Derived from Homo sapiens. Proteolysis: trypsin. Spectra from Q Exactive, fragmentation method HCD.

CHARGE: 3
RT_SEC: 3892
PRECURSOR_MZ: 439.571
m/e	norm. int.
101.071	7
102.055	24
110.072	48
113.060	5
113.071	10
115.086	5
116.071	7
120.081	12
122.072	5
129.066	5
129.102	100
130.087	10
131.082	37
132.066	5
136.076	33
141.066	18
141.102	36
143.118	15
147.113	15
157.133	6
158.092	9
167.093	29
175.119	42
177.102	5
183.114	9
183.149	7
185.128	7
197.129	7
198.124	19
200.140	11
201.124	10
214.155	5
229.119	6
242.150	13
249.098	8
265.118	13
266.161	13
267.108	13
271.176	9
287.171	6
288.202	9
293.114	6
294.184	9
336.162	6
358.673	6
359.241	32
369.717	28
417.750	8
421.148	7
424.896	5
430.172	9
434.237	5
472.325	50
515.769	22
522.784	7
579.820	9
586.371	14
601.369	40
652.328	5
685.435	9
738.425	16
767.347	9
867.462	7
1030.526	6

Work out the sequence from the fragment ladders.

The precursor ion at m/z 439.571 carries charge 3+, so its neutral mass is 1315.691 Da.

The y ladder begins at 19.018 (water plus a proton) and is read from the C-terminus:
y1 175.119: +156.101 = R
y2 288.202: +113.083 = L/I
y3 359.241: +71.039 = A
y4 472.325: +113.084 = L/I
y5 601.369: +129.044 = E
y6 738.425: +137.056 = H
y7 867.462: +129.037 = E
y8 1030.526: +163.064 = Y
Difference between MH+ and the last y ion: 286.17 = a gap, not read here

Together the steps give [gap 286.17]YEHELALR, with each open stretch written as its mass. L stands for leucine or isoleucine, which have the same mass.

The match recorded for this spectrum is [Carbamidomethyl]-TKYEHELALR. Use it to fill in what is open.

Gap 286.17 -> [Carbamidomethyl]-TK (286.164)
Its calculated mass is 1315.688 Da, and the precursor gives 1315.691.

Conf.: high
Fragment matches: 102.055 E immonium | 110.072 H immonium | 131.082 a1 | 136.076 Y immonium | 157.133 int(LA-CO) | 158.092 y1-NH3 | 175.119 y1 | 185.128 int(LA) | 249.098 int(EH-H2O) | 265.118 int(YE-CO) | 267.108 int(EH) | 271.176 y2-NH3 | 287.171 b2 | 288.202 y2 | 293.114 int(YE) | 358.673 b5 2+ | 359.241 y3 | 369.717 y6 2+ | 430.172 int(YEH) | 434.237 y7 2+ | 472.325 y4 | 515.769 y8 2+ | 579.820 y9 2+ | 601.369 y5 | 738.425 y6 | 867.462 y7 | 1030.526 y8